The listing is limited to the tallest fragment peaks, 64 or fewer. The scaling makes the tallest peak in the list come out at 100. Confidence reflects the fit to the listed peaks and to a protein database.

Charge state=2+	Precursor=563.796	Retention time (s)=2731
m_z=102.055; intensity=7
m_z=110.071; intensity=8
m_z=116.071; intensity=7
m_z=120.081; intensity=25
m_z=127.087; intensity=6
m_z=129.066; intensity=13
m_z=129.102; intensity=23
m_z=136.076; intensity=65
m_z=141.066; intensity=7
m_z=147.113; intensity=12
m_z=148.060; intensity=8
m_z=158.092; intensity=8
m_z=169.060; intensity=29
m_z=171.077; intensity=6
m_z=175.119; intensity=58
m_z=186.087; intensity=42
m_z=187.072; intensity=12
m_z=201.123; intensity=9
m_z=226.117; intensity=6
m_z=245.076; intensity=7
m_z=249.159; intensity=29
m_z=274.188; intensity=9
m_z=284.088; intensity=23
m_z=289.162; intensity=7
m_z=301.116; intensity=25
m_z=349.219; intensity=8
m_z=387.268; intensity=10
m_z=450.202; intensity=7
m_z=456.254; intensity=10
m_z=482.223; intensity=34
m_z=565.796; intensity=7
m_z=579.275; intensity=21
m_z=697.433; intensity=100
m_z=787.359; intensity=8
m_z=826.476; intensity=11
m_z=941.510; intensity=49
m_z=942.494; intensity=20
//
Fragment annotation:
175.119	y1
274.188	y2
387.268	y3
697.433	y6
349.219	y6++
826.476	y7
941.510	y8
186.087	b2
301.116	b3
169.060	b2-NH3
284.088	b3-NH3
158.092	a2
245.076	internal DE
102.055	Imm-E
Peptide candidates:
1. GQDEPNVIVR | firm
Mods: none; Intensity explained: 52%; Cleavages seen: 6 of 9; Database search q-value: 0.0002; Residues the ladder does not order: G1-Q2, P5-V7

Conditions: Proteins were proteolysed with trypsin. MS2 spectra: HCD, acquired on Q Exactive HF.